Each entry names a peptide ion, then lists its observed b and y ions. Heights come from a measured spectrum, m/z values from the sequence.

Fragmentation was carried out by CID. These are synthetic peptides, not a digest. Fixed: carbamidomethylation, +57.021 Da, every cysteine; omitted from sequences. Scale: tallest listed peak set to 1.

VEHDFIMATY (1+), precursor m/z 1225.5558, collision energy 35
```
481.204	0.060 = b4
485.206	0.010 = y4
628.273	0.210 = b5
741.357	0.600 = b6
745.359	0.020 = y6
872.397	0.520 = b7
943.434	1.000 = b8
997.445	0.140 = y8
1044.482	0.960 = b9
```

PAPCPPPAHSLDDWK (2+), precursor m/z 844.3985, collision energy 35
```
333.192	0.070 = y2
426.181	0.050 = b4
448.219	0.030 = y3
523.233	0.010 = b5
583.285	0.020 = y10++
631.812	0.250 = y11++
678.306	0.020 = b13++
711.827	0.020 = y12++
760.354	1.000 = y13++
763.362	0.020 = y6
771.346	0.040 = b14++
788.376	0.010 = b8
795.872	0.060 = y14++
900.421	0.020 = y7
925.435	0.020 = b9
1068.511	0.020 = y9
1125.551	0.010 = b11
1165.564	0.040 = y10
1240.578	0.040 = b12
1262.616	0.420 = y11
1355.605	0.100 = b13
1422.647	0.010 = y12
```

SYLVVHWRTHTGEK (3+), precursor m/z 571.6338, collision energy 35
```
251.103	0.120 = b2
364.187	0.070 = b3
434.225	0.020 = y4
463.255	0.030 = b4
507.759	0.060 = y8++
521.285	0.010 = b8++
562.324	0.030 = b5
576.289	0.010 = y9++
625.823	0.300 = y10++
672.331	0.010 = y6
675.357	0.490 = y11++
699.382	0.020 = b6
731.899	1.000 = y12++
783.894	0.080 = b13++
813.431	0.020 = y13++
```

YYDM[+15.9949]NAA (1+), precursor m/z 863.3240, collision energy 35
```
327.134	0.010 = b2
422.170	0.030 = y4
442.161	0.050 = b3
537.197	0.100 = y5
589.196	0.150 = b4
700.261	0.020 = y6
703.239	0.210 = b5
774.276	1.000 = b6
```

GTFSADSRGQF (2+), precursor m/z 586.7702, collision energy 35
```
294.145	0.040 = y2
306.145	0.010 = b3
351.166	0.050 = y3
355.167	0.050 = y6++
390.685	0.020 = y7++
393.177	0.080 = b4
411.691	0.030 = b8++
434.201	0.020 = y8++
440.201	0.270 = b9++
464.214	0.120 = b5
504.231	1.000 = b10++
507.267	0.320 = y4
558.259	0.060 = y10++
579.241	0.070 = b6
594.299	0.120 = y5
666.273	0.020 = b7
709.326	0.350 = y6
780.363	0.180 = y7
822.374	0.210 = b8
867.396	0.210 = y8
879.396	0.090 = b9
1007.454	0.190 = b10
1014.464	0.030 = y9
```

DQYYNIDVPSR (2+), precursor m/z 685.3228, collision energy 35
```
244.093	0.100 = b2
359.204	1.000 = y3
407.156	0.110 = b3
458.272	0.220 = y4
563.780	0.030 = y9++
570.219	0.070 = b4
573.299	0.320 = y5
627.809	0.010 = y10++
797.346	0.200 = b6
800.426	0.200 = y7
912.373	0.090 = b7
963.489	0.190 = y8
1011.442	0.700 = b8
1126.553	0.200 = y9
```

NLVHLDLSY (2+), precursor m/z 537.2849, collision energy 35
```
182.081	0.530 = y1
228.134	0.130 = b2
269.113	0.560 = y2
327.203	0.060 = b3
382.197	0.100 = y3
403.232	0.020 = b7++
423.721	0.010 = y7++
446.748	0.320 = b8++
464.262	0.050 = b4
480.263	0.030 = y8++
497.224	0.030 = y4
577.346	0.060 = b5
610.308	0.040 = y5
692.373	0.190 = b6
747.367	0.100 = y6
805.457	0.910 = b7
846.436	0.420 = y7
892.489	1.000 = b8
```

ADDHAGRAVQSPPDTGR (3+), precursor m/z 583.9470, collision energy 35
```
175.119	0.046 = y1
273.138	0.046 = y5++
321.664	0.477 = y6++
333.188	1.000 = y3
362.162	0.046 = b7++
365.180	0.046 = y7++
397.681	0.215 = b8++
429.209	0.015 = y8++
439.157	0.185 = b4
447.215	0.385 = b9++
448.215	0.077 = y4
510.194	0.385 = b5
511.244	0.692 = b10++
545.268	0.692 = y5
554.760	0.769 = b11++
567.216	0.031 = b6
592.313	0.031 = y11++
603.286	0.108 = b12++
620.823	0.569 = y12++
642.321	0.754 = y6
651.813	0.031 = b13++
656.342	0.615 = y13++
709.326	0.969 = b14++
724.871	0.200 = y14++
729.353	0.569 = y7
782.385	0.123 = y15++
788.361	0.031 = b16++
794.354	0.046 = b8
839.898	0.031 = y16++
857.411	0.200 = y8
893.422	0.169 = b9
956.480	0.015 = y9
1021.481	0.139 = b10
1108.513	0.154 = b11
```

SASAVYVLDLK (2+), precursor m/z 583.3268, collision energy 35
```
246.108	0.040 = b3
260.197	0.090 = y2
317.146	0.100 = b4
375.224	0.540 = y3
416.214	0.350 = b5
425.258	0.040 = y7++
460.776	0.010 = y8++
488.308	0.200 = y4
504.292	0.180 = y9++
539.811	0.030 = y10++
587.376	0.010 = y5
678.346	0.120 = b7
750.440	1.000 = y6
791.430	0.280 = b8
849.508	0.330 = y7
906.457	0.100 = b9
920.545	0.140 = y8
1007.577	0.370 = y9
1019.541	0.060 = b10
```

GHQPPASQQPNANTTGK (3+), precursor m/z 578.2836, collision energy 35
```
195.088	0.020 = b2
294.648	0.010 = b6++
305.182	0.020 = y3
323.146	0.060 = b3
338.164	0.040 = b7++
401.706	0.550 = y8++
402.193	0.290 = b8++
406.230	0.020 = y4
465.736	0.690 = y9++
514.749	0.030 = b10++
520.273	0.040 = y5
529.765	0.040 = y10++
571.771	0.010 = b11++
588.289	0.100 = b6
591.310	0.040 = y6
607.289	0.030 = b12++
608.799	0.020 = y12++
657.326	0.030 = y13++
664.311	0.020 = b13++
675.321	0.070 = b7
705.353	0.080 = y7
714.834	0.020 = b14++
765.358	0.020 = b15++
769.882	0.030 = y15++
802.405	1.000 = y8
803.379	0.440 = b8
930.464	0.090 = y9
931.438	0.250 = b9
```

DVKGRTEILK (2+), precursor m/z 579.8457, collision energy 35
```
215.103	0.020 = b2
260.197	0.090 = y2
343.198	0.030 = b3
373.281	0.120 = y3
393.709	0.030 = b7++
400.219	0.100 = b4
408.751	0.030 = y7++
450.251	0.090 = b8++
472.798	0.320 = y8++
502.324	0.020 = y4
506.793	0.160 = b9++
522.332	1.000 = y9++
556.320	0.060 = b5
603.371	0.010 = y5
759.472	0.010 = y6
786.410	0.150 = b7
816.494	0.170 = y7
899.495	0.230 = b8
944.589	0.060 = y8
1012.579	0.340 = b9
```

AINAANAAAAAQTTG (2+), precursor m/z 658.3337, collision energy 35
```
278.135	0.113 = y3
299.171	0.189 = b3
370.208	0.113 = b4
406.193	0.340 = y4
441.246	0.226 = b5
477.230	0.453 = y5
548.267	1.000 = y6
555.289	0.321 = b6
619.305	0.792 = y7
626.326	0.604 = b7
690.342	0.547 = y8
697.363	0.490 = b8
761.379	0.302 = y9
768.400	1.000 = b9
839.437	0.887 = b10
875.422	0.283 = y10
910.474	0.849 = b11
946.459	0.094 = y11
1017.496	0.057 = y12
1038.533	0.283 = b12
1139.580	0.189 = b13
```

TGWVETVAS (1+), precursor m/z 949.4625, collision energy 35
```
345.156	0.023 = b3
444.224	0.023 = b4
506.246	0.068 = y5
573.267	0.136 = b5
674.314	0.114 = b6
773.383	1.000 = b7
844.420	0.841 = b8
```

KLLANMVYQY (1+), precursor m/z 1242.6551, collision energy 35
```
426.307	0.020 = b4
473.203	0.020 = y3
540.350	0.030 = b5
572.271	0.010 = y4
671.391	0.120 = b6
703.312	0.020 = y5
770.459	0.630 = b7
817.355	0.040 = y6
888.392	0.050 = y7
933.523	0.620 = b8
1001.476	0.030 = y8
1061.581	1.000 = b9
1114.560	0.040 = y9
```